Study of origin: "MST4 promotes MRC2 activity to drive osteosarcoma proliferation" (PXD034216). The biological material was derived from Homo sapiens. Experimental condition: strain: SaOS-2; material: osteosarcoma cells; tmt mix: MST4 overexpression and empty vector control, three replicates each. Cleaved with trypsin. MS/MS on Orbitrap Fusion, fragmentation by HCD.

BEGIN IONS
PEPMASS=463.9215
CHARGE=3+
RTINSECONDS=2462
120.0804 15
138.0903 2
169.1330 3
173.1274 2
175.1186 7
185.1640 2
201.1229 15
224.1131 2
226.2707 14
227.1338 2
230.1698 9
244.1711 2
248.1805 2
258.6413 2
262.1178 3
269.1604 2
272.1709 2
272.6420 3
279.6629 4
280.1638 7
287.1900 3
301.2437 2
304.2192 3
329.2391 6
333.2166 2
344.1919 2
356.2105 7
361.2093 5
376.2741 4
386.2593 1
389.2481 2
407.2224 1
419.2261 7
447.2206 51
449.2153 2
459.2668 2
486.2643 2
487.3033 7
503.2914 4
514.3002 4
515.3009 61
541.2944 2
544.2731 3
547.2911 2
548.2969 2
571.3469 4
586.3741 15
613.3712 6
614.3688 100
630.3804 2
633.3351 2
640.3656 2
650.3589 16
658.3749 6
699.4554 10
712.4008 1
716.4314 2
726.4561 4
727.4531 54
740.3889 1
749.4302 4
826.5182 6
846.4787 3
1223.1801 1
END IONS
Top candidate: [+229.1629]-GC[+57.0215]PPVFNTLR - 0.99
PTMs: a TMT 6/10/11-plex tag on the N-terminus and carbamidomethylation on C2; Monoisotopic mass: 1388.7437 Da; Mass error: -0.8 ppm; Intensity explained: 25%; Cleavages seen: 8 of 9; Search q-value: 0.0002; Taxon: Homo sapiens
Identified fragments:
175.12	y1 +R
389.25	y3 +TL
503.29	y4 +N
650.36	y5 +F
749.43	y6 +V
846.48	y7 +P
287.19	b1 +[+229.1629]-G
447.22	b2 +C[+57.0215]
544.27	b3 +P
740.39	b5 +PV
486.26	y4-NH3
633.34	y5-NH3
419.23	a2
712.40	a5
120.08	immonium F
230.17	whole tag